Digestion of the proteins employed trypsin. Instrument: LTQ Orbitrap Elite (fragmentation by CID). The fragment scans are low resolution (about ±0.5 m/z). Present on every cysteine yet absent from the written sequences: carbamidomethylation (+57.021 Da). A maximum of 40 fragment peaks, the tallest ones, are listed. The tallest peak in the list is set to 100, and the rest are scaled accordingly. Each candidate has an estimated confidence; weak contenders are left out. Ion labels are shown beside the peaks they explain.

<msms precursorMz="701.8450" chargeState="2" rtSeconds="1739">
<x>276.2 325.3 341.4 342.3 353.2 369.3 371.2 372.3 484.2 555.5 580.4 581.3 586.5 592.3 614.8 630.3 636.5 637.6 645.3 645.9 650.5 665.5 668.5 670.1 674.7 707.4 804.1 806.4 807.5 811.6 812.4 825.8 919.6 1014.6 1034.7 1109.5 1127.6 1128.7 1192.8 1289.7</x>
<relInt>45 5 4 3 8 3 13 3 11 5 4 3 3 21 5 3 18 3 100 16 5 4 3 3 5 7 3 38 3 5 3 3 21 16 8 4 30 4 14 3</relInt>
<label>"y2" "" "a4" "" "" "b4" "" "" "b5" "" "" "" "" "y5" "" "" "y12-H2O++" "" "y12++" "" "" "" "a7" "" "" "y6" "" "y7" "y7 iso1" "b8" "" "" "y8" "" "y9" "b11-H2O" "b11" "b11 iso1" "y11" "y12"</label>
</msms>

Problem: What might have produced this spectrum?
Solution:
1. IPGTDIVDNSDTR, probability 0.99

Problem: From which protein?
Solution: Lipoprotein (MXAN_2525, Q1D9C9, Myxococcus xanthus), residues 22 to 34.

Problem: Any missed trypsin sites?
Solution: There are none.

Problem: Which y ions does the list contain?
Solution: y2, y5, y6, y7, y8, y9, y11 and y12.

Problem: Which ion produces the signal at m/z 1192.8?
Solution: That peak, m/z 1192.8, is y11: the last 11 residues (GTDIVDNSDTR), charge 1+.